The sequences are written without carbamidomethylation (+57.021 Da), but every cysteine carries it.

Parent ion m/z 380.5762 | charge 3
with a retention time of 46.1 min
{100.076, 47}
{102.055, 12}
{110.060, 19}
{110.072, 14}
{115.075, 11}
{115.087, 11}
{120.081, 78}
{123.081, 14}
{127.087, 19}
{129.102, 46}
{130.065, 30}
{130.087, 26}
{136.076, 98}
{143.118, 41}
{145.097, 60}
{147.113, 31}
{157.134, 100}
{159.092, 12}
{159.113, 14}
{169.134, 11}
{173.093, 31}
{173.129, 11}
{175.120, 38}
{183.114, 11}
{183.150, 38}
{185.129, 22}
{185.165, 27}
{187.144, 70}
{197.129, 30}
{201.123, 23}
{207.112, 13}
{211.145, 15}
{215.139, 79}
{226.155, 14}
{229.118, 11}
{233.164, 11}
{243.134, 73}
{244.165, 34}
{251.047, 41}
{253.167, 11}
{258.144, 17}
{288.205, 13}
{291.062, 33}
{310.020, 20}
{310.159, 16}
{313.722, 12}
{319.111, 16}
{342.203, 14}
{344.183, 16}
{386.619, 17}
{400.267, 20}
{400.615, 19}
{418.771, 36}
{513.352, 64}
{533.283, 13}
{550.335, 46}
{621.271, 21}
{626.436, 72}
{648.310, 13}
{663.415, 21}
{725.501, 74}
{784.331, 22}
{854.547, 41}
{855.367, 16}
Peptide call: ATLEVILRPK - 99%
Formula: C52H94N14O14
Precursor error: -0.5 ppm
Explained intensity: 31%
Cleavages seen: 8 of 9
Protein match: Exosome complex component RRP46 (Exosc5, Q9CRA8)
Position in protein: 74-83
Neutral mass: 1138.707 Da
Order taken from the database: A1-T2
Ion assignments:
y1 147.113
y2 244.165
y3 400.267
y4 513.352
y5 626.436
y5++ 313.722
y6 725.501
y7 854.547
b2 173.093
y1-H2O 129.102
y1-NH3 130.087
y2-H2O 226.155
y7-H2O++ 418.771
a2 145.097
int LEV 342.203
int TLE 344.183
imm. E 102.055

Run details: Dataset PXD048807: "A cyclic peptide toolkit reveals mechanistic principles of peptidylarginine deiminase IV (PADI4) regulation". Organism of origin: Mus musculus. Digested with trypsin. Spectra were recorded on Q Exactive using HCD fragmentation.